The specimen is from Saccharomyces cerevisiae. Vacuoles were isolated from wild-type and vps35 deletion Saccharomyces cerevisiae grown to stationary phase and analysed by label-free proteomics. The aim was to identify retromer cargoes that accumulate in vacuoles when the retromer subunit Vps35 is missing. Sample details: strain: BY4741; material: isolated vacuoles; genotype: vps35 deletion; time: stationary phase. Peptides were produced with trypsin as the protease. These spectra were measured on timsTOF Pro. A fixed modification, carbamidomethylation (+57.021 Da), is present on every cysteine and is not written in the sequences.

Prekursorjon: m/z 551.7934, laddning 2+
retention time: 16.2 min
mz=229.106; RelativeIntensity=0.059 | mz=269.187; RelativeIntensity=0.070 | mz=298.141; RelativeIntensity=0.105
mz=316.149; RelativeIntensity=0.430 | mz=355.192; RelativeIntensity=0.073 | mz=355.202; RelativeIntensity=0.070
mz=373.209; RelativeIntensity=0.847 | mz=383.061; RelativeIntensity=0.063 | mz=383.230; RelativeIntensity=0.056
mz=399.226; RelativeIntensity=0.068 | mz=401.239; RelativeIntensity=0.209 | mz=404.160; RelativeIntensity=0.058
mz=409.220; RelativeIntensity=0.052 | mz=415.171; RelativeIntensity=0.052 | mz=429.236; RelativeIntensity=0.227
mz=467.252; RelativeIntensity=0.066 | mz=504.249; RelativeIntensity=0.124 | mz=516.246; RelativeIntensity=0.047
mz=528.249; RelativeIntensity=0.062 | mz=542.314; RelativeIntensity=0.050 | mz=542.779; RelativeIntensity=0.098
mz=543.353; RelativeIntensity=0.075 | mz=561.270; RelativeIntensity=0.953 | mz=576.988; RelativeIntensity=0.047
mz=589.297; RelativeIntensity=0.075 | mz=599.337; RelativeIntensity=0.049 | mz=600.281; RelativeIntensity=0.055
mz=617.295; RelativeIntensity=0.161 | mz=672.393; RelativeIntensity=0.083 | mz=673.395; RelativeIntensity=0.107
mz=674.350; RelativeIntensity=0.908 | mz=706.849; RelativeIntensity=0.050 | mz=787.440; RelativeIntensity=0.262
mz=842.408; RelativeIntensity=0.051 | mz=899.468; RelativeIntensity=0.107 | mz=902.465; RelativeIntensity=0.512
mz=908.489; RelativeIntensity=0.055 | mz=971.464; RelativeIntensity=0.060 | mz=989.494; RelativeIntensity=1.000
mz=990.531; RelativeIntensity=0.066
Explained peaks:
373.21,y3
504.25,y4
561.27,y5
674.35,y6
787.44,y7
902.47,y8
989.49,y9
316.15,b3
429.24,b4
542.31,b5
599.34,b6
355.20,y3-H2O
298.14,b3-H2O
401.24,a4
542.78,precursor-H2O++
399.23,int. DLIG
Putative IDs:
  ISDLIGMPEK - firm
PTMs: none
Theoretical neutral mass: 1101.5740 Da
Precursor error: -1.6 ppm
Intensity explained: 78%
Bonds covered: 7 of 9
Protein match: Regulatory protein PHO2 (PHO2, P07269)
Residues: 110-119
Protein's organism: Saccharomyces cerevisiae
Precursor neutral mass: 1101.572 Da
Residues whose order the peaks leave open: P8-K10